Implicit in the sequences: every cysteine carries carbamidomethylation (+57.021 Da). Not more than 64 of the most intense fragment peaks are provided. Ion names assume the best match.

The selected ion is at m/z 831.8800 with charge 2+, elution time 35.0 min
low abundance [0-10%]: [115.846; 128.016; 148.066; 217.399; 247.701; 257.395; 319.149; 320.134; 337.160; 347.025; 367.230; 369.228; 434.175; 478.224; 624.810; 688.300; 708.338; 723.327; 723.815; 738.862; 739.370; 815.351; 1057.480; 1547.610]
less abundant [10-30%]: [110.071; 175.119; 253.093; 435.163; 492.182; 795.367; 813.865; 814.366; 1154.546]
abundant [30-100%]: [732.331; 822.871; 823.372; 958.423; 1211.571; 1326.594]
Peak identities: 110.071 = imm(H), 175.119 = y1, 253.093 = int HD, 319.149 = b3-H2O, 320.134 = b3-NH3, 337.160 = b3, 434.175 = b4-H2O, 435.163 = b4-NH3, 478.224 = y4, 492.182 = b5-NH3, 688.300 = b7-NH3, 708.338 = y6, 723.327 = y13-H2O++, 723.815 = y13-NH3++, 732.331 = y13++, 795.367 = y7, 822.871 = precursor-H2O++, 823.372 = precursor-NH3++, 958.423 = y8, 1057.480 = y9, 1154.546 = y10, 1211.571 = y11, 1326.594 = y12
Likeliest peptide: QAHDGPVYSMVSTDR
Confidence: 0.99
Close rivals: nothing close
PTMs: none
Calculated mass: 1661.7468 Da
Error: -0.8 ppm
Intensity explained: 86%
Bond coverage: 10 of 14
Protein: THO complex subunit 6 (THOC6, Q86W42)
Residues: 73-87
Protein's organism: Homo sapiens
Measured neutral mass: 1661.745 Da
Residues the ladder does not order: Q1-A2, M10-V11, S12-D14

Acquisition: Material from Homo sapiens was analysed. Fragmentation type: HCD.